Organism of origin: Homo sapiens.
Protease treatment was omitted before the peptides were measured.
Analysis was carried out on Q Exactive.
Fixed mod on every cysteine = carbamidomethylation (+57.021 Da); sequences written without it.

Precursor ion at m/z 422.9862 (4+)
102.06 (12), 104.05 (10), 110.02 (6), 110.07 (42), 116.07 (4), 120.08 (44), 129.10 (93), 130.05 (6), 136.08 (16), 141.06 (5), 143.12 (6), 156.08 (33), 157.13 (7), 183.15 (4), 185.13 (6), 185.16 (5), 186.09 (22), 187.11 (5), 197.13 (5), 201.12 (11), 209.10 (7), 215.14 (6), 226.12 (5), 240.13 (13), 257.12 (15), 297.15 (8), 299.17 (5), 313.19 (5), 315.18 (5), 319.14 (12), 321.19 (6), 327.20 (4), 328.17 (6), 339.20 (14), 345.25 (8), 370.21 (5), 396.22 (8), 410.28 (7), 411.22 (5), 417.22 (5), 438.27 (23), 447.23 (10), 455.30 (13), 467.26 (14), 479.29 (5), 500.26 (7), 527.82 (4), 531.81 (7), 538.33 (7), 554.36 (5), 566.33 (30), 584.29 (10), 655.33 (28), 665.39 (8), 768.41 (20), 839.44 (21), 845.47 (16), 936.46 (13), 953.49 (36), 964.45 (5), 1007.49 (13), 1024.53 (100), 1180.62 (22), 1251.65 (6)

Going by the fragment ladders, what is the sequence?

Precursor m/z = 422.9862, charge = 4+, neutral mass = 1687.916 Da.

From a start of water plus a proton (19.018), the y ions read from the C-terminal end:
y1 156.08: +137.06 = H
y2 319.14: +163.06 = Y
y3 447.23: +128.09 = K
y4 584.29: +137.06 = H
y5 655.33: +71.04 = A
y6 768.41: +113.08 = L/I
y7 839.44: +71.03 = A
y8 953.49: +114.05 = N
y9 1024.53: +71.04 = A
y? 1180.62: +156.09 = possibly R, or G + V
y? 1251.65: +71.03 = A
Intact peptide (MH+) less the final y ion: 437.27 = a gap of unknown composition

b fragments, read from the N-terminus, starting with one proton (1.007):
b? 240.13: +239.12 = a gap of unknown composition
b? 339.20: +99.07 = V
b? 438.27: +99.07 = V
b? 566.33: +128.06 = possibly Q, or A + G
b? 665.39: +99.06 = V

The complement of y 1180.62 lies 57.02 from b 566.33: G

The steps fix [gap 239.12]VVAGVANALAHKYH, where a mass stands for residues that they leave open. Each L may be isoleucine.

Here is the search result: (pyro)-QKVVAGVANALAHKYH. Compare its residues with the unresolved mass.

Gap 239.12 -> (pyro)-QK (239.127)
Total: 1687.916 Da calculated, 1687.916 Da from the precursor.

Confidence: 0.99
Assignments: 110.07 is immonium H | 136.08 is immonium Y | 156.08 is y1 | 157.13 is int. AL-CO | 185.13 is int. AL | 186.09 is int. AN | 209.10 is int. AH | 240.13 is b2 | 257.12 is int. ANA | 299.17 is int. NAL | 319.14 is y2 | 321.19 is b3-H2O | 327.20 is int. VVAG | 328.17 is y5²⁺ | 339.20 is b3 | 370.21 is int. ANAL | 417.22 is b9-NH3²⁺ | 438.27 is b4 | 447.23 is y3 | 500.26 is int. AHKY | 538.33 is a6 | 566.33 is b6 | 584.29 is y4 | 655.33 is y5 | 665.39 is b7 | 768.41 is y6 | 839.44 is y7 | 936.46 is y8-NH3 | 953.49 is y8 | 1007.49 is y9-NH3 | 1024.53 is y9 | 1180.62 is y11 | 1251.65 is y12